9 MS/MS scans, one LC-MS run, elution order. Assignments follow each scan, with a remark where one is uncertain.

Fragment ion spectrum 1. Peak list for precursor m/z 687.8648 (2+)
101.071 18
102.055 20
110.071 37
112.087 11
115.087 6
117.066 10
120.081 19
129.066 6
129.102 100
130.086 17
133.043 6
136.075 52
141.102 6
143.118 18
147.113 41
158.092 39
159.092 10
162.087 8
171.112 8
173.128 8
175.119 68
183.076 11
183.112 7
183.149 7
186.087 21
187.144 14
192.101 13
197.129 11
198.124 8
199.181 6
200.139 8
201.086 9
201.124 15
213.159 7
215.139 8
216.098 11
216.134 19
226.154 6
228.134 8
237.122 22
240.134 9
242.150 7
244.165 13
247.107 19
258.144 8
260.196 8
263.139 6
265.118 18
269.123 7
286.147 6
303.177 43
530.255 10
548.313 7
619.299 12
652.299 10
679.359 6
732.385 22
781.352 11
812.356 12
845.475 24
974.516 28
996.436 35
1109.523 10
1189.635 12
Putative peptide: [+57.0215]-GASKEILSEVER, low; alternatively GASK[+57.0215]EILSEVER, very low
The site of the modification is ambiguous.
Marked peaks, taking the likeliest candidate: 102.055 -> immonium E, 112.087 -> immonium R-17, 158.092 -> a2, 175.119 -> y1, 186.087 -> b2, 286.147 -> y2-18, 530.255 -> b5, 619.299 -> y5, 679.359 -> p-17(2+), 732.385 -> y6, 845.475 -> y7, 974.516 -> y8, 1189.635 -> y10

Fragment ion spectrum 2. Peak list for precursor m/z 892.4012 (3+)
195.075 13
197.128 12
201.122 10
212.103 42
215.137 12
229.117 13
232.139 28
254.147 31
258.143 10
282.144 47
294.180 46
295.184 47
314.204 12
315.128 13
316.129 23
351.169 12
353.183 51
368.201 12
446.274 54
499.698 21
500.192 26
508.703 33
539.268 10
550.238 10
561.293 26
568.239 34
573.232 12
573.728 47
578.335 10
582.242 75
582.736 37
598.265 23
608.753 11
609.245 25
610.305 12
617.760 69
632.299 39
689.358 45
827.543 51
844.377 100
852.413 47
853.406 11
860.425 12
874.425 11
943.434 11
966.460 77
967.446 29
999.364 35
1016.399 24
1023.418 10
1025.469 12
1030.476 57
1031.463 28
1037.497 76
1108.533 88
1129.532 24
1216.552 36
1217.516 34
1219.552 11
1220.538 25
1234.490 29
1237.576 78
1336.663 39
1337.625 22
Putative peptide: not identified

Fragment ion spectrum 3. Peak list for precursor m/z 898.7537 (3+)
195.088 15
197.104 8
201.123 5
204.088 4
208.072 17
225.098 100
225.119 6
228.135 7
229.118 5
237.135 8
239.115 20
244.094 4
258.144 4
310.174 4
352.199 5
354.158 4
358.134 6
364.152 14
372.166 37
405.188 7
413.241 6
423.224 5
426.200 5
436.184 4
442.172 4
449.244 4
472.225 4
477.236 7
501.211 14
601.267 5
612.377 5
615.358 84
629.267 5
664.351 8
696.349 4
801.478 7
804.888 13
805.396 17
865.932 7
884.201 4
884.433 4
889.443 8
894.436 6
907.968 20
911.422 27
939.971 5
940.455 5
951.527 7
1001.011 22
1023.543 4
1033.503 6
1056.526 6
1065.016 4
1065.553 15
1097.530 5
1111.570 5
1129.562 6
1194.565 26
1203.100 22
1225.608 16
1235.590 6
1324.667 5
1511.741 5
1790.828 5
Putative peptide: unassigned

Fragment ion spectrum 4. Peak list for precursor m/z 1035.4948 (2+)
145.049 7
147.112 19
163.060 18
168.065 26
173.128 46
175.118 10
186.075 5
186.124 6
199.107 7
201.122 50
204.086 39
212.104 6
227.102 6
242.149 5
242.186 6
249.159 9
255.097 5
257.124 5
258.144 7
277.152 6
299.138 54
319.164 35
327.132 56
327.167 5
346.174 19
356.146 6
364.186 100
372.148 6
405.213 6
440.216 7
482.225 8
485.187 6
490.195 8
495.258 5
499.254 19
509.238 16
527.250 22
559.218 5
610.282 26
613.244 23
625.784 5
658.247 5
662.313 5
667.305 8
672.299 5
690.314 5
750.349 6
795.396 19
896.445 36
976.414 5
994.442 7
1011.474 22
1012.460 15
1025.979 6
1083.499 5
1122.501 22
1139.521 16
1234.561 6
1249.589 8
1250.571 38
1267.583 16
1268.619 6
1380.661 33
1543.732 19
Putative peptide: SLYYYIQQDTK[+57.0215]GDYQK, low; alternatively SLYYYIQQDTKGD[+57.0215]YQK, very low
The site of the modification is ambiguous.
Marked peaks, taking the likeliest candidate: 147.112 -> y1, 173.128 -> a2, 201.122 -> b2, 242.149 -> internal IQ, 249.159 -> internal LY-28, 257.124 -> internal QQ, 258.144 -> y2-17, 277.152 -> internal LY, 299.138 -> internal YY-28, 327.132 -> internal YY, 346.174 -> b3-18, 364.186 -> b3, 372.148 -> internal QQD, 405.213 -> internal YIQ, 440.216 -> internal LYY, 490.195 -> internal YYY, 499.254 -> a4, 509.238 -> b4-18, 527.250 -> b4, 610.282 -> y5, 625.784 -> y10-17(2+), 662.313 -> a5, 672.299 -> b5-18, 690.314 -> b5, 795.396 -> y6, 896.445 -> y7, 994.442 -> y8-17, 1011.474 -> y8, 1122.501 -> y9-17, 1139.521 -> y9, 1250.571 -> y10-17, 1267.583 -> y10, 1380.661 -> y11, 1543.732 -> y12

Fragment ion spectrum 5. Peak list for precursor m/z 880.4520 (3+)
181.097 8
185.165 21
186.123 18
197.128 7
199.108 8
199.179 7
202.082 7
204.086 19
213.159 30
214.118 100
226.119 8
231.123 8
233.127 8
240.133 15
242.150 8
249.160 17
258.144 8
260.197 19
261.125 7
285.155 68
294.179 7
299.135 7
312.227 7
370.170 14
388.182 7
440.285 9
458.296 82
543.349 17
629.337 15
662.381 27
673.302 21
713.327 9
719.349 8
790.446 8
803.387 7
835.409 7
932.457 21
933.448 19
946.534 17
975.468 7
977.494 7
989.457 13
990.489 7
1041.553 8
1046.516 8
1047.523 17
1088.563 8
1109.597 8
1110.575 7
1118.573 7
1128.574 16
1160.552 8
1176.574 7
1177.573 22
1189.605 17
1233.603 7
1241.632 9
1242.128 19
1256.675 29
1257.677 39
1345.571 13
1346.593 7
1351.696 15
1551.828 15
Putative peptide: VGAVDADK[+58.0055]HHSLGGQYGVQGFPTIK, very low
Marked peaks: 240.133 -> internal SLG-18, 258.144 -> internal SLG, 260.197 -> y2, 285.155 -> internal GVQ, 294.179 -> y5-18(2+), 440.285 -> y4-18, 458.296 -> y4, 662.381 -> y6, 790.446 -> y7, 933.448 -> b9-18, 946.534 -> y9, 1109.597 -> y10, 1233.603 -> y23-17(2+), 1242.128 -> y23(2+), 1351.696 -> y13, 1551.828 -> y15

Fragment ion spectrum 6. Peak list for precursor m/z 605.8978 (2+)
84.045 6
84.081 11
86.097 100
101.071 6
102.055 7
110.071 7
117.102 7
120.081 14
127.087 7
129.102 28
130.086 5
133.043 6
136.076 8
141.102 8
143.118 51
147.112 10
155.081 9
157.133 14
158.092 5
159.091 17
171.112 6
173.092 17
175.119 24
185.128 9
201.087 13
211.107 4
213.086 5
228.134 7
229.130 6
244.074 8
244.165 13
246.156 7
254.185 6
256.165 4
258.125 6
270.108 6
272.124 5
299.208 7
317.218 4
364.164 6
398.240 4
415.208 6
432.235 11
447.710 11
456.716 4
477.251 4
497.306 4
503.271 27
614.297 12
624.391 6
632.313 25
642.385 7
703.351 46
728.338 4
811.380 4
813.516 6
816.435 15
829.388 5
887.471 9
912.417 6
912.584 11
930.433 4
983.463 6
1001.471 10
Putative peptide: [+57.0215]-LKVGLQVVAVK, low
Marked peaks: 84.045 -> immonium Q-17, 84.081 -> immonium K-17, 86.097 -> immonium L/I, 101.071 -> immonium Q, 129.102 -> y1-18, 130.086 -> y1-17, 143.118 -> a1, 147.112 -> y1, 171.112 -> b1, 299.208 -> b2, 317.218 -> y3, 398.240 -> internal VGLQ, 813.516 -> y8, 912.584 -> y9

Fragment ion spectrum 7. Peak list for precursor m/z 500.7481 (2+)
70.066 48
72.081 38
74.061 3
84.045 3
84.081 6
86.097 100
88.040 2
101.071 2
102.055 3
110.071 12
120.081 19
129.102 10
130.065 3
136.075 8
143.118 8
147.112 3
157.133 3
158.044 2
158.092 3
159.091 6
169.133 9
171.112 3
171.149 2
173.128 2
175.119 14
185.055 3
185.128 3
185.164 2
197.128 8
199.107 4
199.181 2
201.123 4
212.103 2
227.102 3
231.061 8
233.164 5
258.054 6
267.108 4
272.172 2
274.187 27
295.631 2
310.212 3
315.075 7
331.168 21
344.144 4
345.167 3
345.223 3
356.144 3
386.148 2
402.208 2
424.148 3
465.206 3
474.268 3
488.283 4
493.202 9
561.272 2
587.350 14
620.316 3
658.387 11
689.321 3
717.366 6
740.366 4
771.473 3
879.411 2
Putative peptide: C[+39.9949]NGVLEGIR, moderate
Marked peaks: 72.081 -> immonium V, 84.045 -> immonium E-18, 86.097 -> immonium L/I, 102.055 -> immonium E, 158.092 -> y1-17, 175.119 -> y1, 258.054 -> b2, 315.075 -> b3, 345.223 -> y3, 474.268 -> y4, 587.350 -> y5

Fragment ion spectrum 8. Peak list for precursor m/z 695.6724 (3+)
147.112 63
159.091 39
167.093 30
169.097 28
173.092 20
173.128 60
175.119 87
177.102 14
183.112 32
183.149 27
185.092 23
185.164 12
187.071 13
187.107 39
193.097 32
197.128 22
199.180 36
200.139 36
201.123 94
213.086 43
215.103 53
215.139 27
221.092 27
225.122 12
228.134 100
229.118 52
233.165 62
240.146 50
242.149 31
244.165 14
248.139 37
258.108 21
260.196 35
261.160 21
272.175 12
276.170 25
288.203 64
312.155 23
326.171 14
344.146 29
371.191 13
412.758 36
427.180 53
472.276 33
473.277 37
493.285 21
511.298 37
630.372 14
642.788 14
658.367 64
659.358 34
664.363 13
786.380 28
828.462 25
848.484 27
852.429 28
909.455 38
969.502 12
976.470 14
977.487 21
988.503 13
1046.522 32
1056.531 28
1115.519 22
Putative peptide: VDIDAPDVDVHGPDWH[+57.0215]LK, very low
Marked peaks: 147.112 -> y1, 159.091 -> immonium W, 187.107 -> a2, 215.103 -> b2, 260.196 -> y2, 786.380 -> y13(2+), 852.429 -> y6, 909.455 -> y7, 1046.522 -> y8

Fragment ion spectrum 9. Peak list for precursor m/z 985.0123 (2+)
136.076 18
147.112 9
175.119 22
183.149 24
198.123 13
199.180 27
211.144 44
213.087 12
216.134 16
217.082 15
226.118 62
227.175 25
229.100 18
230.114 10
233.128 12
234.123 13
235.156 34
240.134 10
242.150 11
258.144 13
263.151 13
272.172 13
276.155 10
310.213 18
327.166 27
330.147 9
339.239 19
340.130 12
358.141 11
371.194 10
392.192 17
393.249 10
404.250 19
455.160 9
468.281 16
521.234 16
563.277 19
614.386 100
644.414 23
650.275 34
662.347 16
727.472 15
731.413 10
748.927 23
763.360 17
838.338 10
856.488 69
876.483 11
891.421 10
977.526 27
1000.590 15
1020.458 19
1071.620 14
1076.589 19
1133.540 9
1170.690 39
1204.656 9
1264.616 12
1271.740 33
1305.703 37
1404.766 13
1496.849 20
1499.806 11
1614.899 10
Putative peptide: C[+39.9949]ITDPQTGLC[+57.0215]LLPLKEK, moderate
Marked peaks: 147.112 -> y1, 229.100 -> a2, 258.144 -> y2-18, 276.155 -> y2, 327.166 -> internal PQT, 330.147 -> a3, 339.239 -> internal PLK, 340.130 -> b3-18, 358.141 -> b3, 404.250 -> y3, 455.160 -> b4-18, 468.281 -> internal PLKE, 614.386 -> y5, 727.472 -> y6, 748.927 -> y13(2+), 838.338 -> b8-18, 1000.590 -> y8, 1170.690 -> y10, 1271.740 -> y11, 1496.849 -> y13

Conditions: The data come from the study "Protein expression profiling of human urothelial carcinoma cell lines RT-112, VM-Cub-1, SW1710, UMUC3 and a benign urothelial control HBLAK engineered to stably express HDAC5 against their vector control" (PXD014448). The sample was obtained from Homo sapiens. The study examines how stable lentiviral overexpression of HDAC5 changes the proteome of four urothelial carcinoma cell lines (RT112, VM-Cub-1, SW1710, UM-UC-3), each compared with its vector-only control. A benign immortalized urothelial cell line (HBLAK) with vector only was included as a non-cancerous reference. Conditions of this sample: strain: SW1710; material: cultured cells; genotype: HDAC5 overexpression (lentiviral); health: urothelial carcinoma; medium: DMEM GlutaMAX with 10% fetal calf serum. Proteins were cut into peptides with trypsin. Note that the data were acquired on Q Exactive with HCD fragmentation.